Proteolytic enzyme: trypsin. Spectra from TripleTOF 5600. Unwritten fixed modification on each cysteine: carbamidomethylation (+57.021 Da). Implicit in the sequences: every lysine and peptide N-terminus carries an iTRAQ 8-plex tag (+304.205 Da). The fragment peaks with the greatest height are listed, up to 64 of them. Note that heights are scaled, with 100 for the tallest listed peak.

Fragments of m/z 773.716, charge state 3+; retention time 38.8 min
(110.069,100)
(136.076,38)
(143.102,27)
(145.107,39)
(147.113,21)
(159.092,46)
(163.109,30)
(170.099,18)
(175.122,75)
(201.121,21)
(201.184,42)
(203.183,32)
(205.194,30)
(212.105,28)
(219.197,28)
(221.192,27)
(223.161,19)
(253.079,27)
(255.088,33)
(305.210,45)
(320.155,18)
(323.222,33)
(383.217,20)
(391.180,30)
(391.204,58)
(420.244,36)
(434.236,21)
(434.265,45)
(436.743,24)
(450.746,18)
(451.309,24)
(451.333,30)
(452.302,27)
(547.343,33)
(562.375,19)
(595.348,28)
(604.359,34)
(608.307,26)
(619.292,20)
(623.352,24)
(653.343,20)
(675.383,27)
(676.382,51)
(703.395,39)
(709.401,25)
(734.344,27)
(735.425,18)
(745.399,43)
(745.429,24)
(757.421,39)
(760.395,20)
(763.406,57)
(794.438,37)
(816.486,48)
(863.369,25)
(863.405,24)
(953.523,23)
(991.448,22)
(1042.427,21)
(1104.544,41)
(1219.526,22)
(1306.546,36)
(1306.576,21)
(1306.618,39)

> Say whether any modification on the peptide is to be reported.
No, none.

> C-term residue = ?
R = arginine.

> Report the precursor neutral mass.
2318.126 Da, i.e. (m/z − 1.00728) × 3.

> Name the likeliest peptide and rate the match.
ELESHISDLQEDLDSER 0.99

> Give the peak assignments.
110.069 Imm-H, 175.122 y1+, 450.746 b5++, 547.343 b2+, 608.307 b8++, 676.382 b3+, 734.344 y6+, 745.399 b4-H2O+, 763.406 b4+, 863.369 y7+, 991.448 y8+, 1219.526 y10+, 1306.576 y11+

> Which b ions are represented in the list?
b2, b3, b4, b5 and b8.

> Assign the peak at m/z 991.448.
m/z 991.448 is labelled y8+, which refers to the last 8 residues (QEDLDSER), charge 1+.